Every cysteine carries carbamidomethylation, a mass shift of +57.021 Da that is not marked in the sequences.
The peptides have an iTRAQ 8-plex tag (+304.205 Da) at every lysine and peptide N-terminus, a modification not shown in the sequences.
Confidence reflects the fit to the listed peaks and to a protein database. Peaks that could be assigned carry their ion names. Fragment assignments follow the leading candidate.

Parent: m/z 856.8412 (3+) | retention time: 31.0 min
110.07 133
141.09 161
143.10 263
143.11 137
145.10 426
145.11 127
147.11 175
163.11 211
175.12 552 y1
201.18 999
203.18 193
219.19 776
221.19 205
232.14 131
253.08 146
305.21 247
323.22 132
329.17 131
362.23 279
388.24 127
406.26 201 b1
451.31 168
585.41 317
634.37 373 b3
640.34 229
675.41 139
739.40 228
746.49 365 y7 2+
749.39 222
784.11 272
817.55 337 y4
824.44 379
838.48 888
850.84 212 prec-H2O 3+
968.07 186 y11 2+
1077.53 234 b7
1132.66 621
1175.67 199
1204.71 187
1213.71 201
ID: TIDAQEDKLEPIKR
Confidence: 0.90
Mods: only the fixed ones
Theoretical neutral mass: 2567.5051 Da
Precursor mass error: -1.3 ppm
Matched intensity: 21%
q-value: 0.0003
From protein: Putative spectrin beta chain, non-erythrocytic 2 isoform X1 (C7M84_022168, A0A423U7J3)
Organism: Penaeus vannamei
Neutral mass: 2567.502 Da
Order taken from the database: I2-D3, A4-D7, K8-E10, P11-K13

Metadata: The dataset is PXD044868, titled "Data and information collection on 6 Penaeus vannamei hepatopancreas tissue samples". Biological source: Penaeus vannamei. The sample was digested using trypsin. Spectra were acquired on Q Exactive HF.